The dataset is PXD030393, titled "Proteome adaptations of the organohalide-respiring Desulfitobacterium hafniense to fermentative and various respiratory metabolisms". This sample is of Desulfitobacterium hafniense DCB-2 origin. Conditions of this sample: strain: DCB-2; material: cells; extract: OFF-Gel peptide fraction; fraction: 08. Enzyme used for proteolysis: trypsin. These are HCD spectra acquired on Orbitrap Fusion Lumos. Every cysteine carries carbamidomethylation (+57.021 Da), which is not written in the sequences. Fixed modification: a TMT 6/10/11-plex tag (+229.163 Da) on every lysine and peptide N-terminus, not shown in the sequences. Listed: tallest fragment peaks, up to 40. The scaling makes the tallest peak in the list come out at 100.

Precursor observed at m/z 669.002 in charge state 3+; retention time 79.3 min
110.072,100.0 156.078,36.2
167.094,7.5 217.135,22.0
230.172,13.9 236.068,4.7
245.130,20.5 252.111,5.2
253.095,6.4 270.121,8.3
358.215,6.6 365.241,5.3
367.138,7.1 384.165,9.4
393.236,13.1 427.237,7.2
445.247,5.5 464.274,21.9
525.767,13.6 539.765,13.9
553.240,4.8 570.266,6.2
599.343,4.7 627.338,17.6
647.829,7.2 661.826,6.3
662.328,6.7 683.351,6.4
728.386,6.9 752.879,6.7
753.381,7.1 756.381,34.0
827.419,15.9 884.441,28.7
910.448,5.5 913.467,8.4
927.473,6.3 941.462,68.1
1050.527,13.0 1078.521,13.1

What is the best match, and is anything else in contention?
YAYEAGGHPFLSVNNH (prob. 99%)

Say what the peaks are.
| m/z | ion |
|---|---|
| 156.078 | y1 |
| 270.121 | y2 |
| 384.165 | y3 |
| 570.266 | y5 |
| 683.351 | y6 |
| 927.473 | y8 |
| 393.236 | b1 |
| 464.274 | b2 |
| 627.338 | b3 |
| 756.381 | b4 |
| 827.419 | b5 |
| 884.441 | b6 |
| 941.462 | b7 |
| 1078.521 | b8 |
| 539.765 | b8^2 |
| 661.826 | b10^2 |
| 252.111 | y2-H2O |
| 253.095 | y2-NH3 |
| 367.138 | y3-NH3 |
| 553.240 | y5-NH3 |
| 910.448 | y8-NH3 |
| 752.879 | b12-H2O^2 |
| 365.241 | a1 |
| 599.343 | a3 |
| 728.386 | a4 |
| 913.467 | a7 |
| 1050.527 | a8 |
| 217.135 | PF-CO internal |
| 245.130 | PF internal |
| 358.215 | PFL internal |
| 445.247 | PFLS internal |
| 110.072 | imm(H) |
| 230.172 | tag ion |
| 662.328 | b10^2+i |
| 753.381 | b12-H2O^2+i |

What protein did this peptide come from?
Putative aminopeptidase (Dhaf_2391, B8FTI6), residues 44 to 59.

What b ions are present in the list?
b1, b2, b3, b4, b5, b6, b7, b8 and b10.

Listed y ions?
y1, y2, y3, y5, y6 and y8.